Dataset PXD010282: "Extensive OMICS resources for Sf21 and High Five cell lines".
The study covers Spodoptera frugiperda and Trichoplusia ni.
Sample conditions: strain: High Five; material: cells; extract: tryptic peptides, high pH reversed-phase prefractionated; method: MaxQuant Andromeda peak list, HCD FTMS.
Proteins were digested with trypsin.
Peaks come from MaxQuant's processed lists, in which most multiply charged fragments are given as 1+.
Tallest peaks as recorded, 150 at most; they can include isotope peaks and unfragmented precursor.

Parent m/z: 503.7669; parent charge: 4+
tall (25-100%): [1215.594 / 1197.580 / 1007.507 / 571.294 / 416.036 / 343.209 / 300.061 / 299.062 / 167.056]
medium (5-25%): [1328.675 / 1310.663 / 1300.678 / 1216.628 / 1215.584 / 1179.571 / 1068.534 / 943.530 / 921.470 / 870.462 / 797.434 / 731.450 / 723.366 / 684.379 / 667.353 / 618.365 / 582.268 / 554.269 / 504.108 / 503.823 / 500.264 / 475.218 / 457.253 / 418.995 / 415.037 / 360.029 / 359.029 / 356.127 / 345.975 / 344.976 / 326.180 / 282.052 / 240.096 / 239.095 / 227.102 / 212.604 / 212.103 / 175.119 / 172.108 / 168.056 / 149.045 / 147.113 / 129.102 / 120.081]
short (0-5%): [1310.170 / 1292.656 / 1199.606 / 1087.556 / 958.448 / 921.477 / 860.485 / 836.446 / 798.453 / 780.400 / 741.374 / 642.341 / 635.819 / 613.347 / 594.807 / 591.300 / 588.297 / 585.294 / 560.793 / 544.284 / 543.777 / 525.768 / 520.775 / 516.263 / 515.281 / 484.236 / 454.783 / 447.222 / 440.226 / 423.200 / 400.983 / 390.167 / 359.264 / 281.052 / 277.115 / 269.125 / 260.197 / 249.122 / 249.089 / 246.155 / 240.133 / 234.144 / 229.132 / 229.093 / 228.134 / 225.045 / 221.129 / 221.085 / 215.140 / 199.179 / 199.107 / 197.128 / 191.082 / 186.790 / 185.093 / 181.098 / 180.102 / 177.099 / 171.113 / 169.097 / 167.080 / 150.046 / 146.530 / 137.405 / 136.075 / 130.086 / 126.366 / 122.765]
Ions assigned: 175.119 y1, 246.155 y2, 343.209 y3, 172.108 y3(2+), 457.253 y4, 229.132 y4(2+), 571.294 y5, 684.379 y6, 515.281 b4, 741.374 b6, 543.777 b9(2+), 1215.594 b10, 1328.675 b11, 326.180 y3-NH3, 440.226 y4-NH3, 554.269 y5-NH3, 667.353 y6-NH3, 240.133 b2-H2O, 723.366 b6-H2O, 921.470 b8-H2O, 1068.534 b9-H2O, 1197.580 b10-H2O, 1310.663 b11-H2O, 1300.678 a11, 475.218 internal-EPTF, 120.081 F immonium
Top candidate: EKKEPEPTFEILNNPAR (confident, 99%)
PTMs: none
Share of listed intensity explained: 33%
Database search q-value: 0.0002
Species: Spodoptera frugiperda
Order not shown by the fragments: E1-E4, P5-E6, P7-F9